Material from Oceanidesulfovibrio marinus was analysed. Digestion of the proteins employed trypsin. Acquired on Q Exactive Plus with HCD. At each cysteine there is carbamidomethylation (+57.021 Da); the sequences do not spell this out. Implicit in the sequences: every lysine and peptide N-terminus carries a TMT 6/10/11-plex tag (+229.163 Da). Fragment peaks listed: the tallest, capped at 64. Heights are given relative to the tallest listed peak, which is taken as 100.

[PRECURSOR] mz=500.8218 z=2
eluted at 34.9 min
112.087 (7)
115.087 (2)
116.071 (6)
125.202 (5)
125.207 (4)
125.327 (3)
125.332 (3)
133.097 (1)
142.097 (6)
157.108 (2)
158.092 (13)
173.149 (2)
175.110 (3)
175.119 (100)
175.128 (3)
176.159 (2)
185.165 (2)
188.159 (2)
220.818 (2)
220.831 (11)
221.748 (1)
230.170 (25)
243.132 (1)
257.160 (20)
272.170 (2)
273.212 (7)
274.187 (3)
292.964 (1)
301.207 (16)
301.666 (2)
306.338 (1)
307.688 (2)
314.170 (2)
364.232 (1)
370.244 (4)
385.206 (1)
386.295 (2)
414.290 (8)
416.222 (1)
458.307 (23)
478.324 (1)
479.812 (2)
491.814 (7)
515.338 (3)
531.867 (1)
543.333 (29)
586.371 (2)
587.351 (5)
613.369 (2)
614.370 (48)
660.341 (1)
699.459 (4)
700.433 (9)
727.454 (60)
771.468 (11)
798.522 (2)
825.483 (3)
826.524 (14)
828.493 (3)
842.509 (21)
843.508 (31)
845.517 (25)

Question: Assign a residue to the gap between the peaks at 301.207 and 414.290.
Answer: A gap of 113.083 fits leucine or isoleucine (L/I), residue mass 113.084.

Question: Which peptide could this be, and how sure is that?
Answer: ALEALVR
ID confidence: 99%
Runners-up: -

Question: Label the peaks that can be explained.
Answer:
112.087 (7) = Imm-R-NH3
115.087 (2) = n/a
116.071 (6) = n/a
125.202 (5) = n/a
125.207 (4) = n/a
125.327 (3) = n/a
125.332 (3) = n/a
133.097 (1) = n/a
142.097 (6) = n/a
157.108 (2) = y1-H2O
158.092 (13) = y1-NH3
173.149 (2) = n/a
175.110 (3) = n/a
175.119 (100) = y1
175.128 (3) = n/a
176.159 (2) = n/a
185.165 (2) = n/a
188.159 (2) = n/a
220.818 (2) = n/a
220.831 (11) = n/a
221.748 (1) = n/a
230.170 (25) = tag ion
243.132 (1) = int(LE)
257.160 (20) = y2-NH3
272.170 (2) = n/a
273.212 (7) = a1
274.187 (3) = y2
292.964 (1) = n/a
301.207 (16) = b1
301.666 (2) = n/a
306.338 (1) = n/a
307.688 (2) = n/a
314.170 (2) = int(LEA)
364.232 (1) = n/a
370.244 (4) = y3-NH3
385.206 (1) = n/a
386.295 (2) = a2
414.290 (8) = b2
416.222 (1) = n/a
458.307 (23) = y4
478.324 (1) = n/a
479.812 (2) = n/a
491.814 (7) = p-H2O 2+
515.338 (3) = a3
531.867 (1) = n/a
543.333 (29) = b3
586.371 (2) = a4
587.351 (5) = y5
613.369 (2) = n/a
614.370 (48) = b4
660.341 (1) = n/a
699.459 (4) = a5
700.433 (9) = y6
727.454 (60) = b5
771.468 (11) = n/a
798.522 (2) = a6
825.483 (3) = n/a
826.524 (14) = b6
828.493 (3) = n/a
842.509 (21) = n/a
843.508 (31) = n/a
845.517 (25) = n/a